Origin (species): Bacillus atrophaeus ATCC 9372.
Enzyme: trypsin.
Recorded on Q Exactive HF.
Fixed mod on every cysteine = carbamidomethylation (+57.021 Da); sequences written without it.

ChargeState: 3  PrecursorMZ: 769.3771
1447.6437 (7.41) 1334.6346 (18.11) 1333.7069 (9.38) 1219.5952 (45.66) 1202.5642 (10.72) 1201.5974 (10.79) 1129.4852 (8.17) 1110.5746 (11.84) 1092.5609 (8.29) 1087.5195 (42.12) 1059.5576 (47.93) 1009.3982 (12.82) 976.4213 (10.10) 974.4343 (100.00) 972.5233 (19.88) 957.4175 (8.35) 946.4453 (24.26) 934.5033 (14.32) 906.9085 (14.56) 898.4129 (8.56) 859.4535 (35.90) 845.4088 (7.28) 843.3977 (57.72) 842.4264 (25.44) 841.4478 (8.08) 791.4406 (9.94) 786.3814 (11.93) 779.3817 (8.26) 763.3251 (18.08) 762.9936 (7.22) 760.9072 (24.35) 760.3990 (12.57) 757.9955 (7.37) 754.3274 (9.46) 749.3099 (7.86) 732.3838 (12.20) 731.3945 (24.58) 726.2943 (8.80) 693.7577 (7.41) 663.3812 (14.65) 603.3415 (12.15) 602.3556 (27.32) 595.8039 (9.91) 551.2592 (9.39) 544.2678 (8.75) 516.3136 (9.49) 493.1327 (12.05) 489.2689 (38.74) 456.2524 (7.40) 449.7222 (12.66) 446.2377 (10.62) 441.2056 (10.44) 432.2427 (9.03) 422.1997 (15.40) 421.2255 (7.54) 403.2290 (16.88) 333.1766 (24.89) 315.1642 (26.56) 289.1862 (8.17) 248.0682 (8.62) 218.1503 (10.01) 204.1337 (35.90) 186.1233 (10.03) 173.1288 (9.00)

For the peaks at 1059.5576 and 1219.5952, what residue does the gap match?
Subtraction gives 160.0376, which matches the residue mass of cysteine (C) with carbamidomethylation (160.0306).

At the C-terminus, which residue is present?
Residue: lysine (K).

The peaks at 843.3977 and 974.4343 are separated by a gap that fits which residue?
Delta = 131.0366; match: methionine (M) (residue mass 131.0405).

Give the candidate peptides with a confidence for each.
LRGEESNGMICSLQELGVEGK (99%)

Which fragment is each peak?
974.4343 -> b9 | 843.3977 -> b8 | 1059.5576 -> y10 | 1219.5952 -> y11 | 1087.5195 -> b10 | 489.2689 -> y5 | 204.1337 -> y2 | 859.4535 -> y8 | 602.3556 -> y6 | 315.1642 -> y3-H2O | 842.4264 -> y8-NH3 | 333.1766 -> y3 | 731.3945 -> y7 | 946.4453 -> a9 | 972.5233 -> y9 | 422.1997 -> b8^2 | 786.3814 -> b7 | 1201.5974 -> y11-H2O | 1202.5642 -> y11-NH3 | 186.1233 -> y2-H2O | 432.2427 -> y4 | 544.2678 -> b10^2 | 248.0682 -> int CS | 957.4175 -> b9-NH3 | 841.4478 -> y8-H2O | 421.2255 -> y8-H2O^2 | 1447.6437 -> b13 | 456.2524 -> b4

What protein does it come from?
Phenylalanine--tRNA ligase beta subunit (pheT, A0ABM5LZQ7), residues 111 to 131.

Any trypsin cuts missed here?
1 skipped, after R2.